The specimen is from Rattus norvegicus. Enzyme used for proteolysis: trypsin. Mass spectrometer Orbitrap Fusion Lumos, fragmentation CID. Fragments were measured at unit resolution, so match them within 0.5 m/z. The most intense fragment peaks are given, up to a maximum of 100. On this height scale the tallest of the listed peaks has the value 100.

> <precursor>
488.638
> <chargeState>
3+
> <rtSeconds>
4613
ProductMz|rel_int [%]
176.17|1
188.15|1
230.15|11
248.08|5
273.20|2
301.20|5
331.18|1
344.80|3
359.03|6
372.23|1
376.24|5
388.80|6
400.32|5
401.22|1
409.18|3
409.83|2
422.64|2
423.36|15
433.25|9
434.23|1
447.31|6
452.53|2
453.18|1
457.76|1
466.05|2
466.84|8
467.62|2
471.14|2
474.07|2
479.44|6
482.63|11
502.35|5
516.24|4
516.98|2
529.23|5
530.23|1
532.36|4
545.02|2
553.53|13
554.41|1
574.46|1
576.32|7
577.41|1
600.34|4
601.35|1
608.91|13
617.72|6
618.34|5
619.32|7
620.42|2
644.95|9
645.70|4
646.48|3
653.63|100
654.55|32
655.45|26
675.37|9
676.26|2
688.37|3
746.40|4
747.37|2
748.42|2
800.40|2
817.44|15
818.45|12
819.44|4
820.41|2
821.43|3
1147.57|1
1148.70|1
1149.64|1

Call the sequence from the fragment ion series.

The precursor sits at m/z 488.638 with charge 3+, so the neutral mass is 1462.892 Da.

y-ion series, C-terminus onward, starting at 19.018 (water plus a proton):
y1 376.24: +357.22 = K(+229.16)
y2 433.25: +57.01 = G
y3 532.36: +99.11 = V
y4 619.32: +86.96 = S
y5 748.42: +129.10 = E
What is left from the last y ion to MH+: 715.48 = possibly E + K(+229.16), after taking off the terminal +229.16

From these steps alone: [715.48 Da]ESVGK[TMT6plex].

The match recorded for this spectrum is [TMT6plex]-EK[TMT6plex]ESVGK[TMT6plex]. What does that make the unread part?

[TMT6plex]-EK[TMT6plex] weighs 715.463, for the gap of 715.48.
The whole peptide comes to 1462.896 Da, against 1462.892 measured.

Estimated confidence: high
Fragment annotation: 301.20: y4-H2O^2, 376.24: y1, 423.36: b3^2, 433.25: y2, 434.23: y2 isotope, 466.84: b4^2, 482.63: precursor-H2O^3, 516.24: b5^2, 532.36: y3, 553.53: y6^2, 619.32: y4, 620.42: y4 isotope, 688.37: a2, 748.42: y5, 817.44: a3